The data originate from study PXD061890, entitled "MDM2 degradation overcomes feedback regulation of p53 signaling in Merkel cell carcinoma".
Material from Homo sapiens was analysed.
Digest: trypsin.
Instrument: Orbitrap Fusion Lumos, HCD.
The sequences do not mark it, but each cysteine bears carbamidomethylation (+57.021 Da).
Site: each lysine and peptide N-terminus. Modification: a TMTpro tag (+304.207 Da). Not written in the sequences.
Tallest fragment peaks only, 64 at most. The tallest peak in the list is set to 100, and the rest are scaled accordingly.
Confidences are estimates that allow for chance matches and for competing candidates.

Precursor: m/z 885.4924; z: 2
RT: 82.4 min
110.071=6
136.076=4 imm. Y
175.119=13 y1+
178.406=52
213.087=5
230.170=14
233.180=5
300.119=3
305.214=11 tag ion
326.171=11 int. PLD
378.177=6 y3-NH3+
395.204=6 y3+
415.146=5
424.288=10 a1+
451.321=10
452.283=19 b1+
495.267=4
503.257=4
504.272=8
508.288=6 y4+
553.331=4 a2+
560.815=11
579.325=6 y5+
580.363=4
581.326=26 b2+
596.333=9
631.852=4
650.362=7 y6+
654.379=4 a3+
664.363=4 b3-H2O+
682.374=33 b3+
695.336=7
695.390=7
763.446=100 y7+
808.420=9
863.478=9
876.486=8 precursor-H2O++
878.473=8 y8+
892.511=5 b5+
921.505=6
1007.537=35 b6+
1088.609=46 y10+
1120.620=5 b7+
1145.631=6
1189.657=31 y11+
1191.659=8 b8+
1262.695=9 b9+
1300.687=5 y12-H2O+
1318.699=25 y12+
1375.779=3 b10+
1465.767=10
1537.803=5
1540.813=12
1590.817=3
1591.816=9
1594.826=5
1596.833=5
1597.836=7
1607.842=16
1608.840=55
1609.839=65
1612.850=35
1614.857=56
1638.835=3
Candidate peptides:
* FETPLDLAALYGR (prob. 0.99)
Modifications: only the fixed ones
Chemical formula: C76[13C]7H129N17[15N]2O23
Precursor error: +1.0 ppm
Matched intensity: 49%
Bonds covered: 10 of 12
Source protein: Ankyrin repeat and SAM domain-containing protein 1A (ANKS1A, Q92625)
Observed mass: 1768.970 Da
Order not shown by the fragments: P4-L5, Y11-G12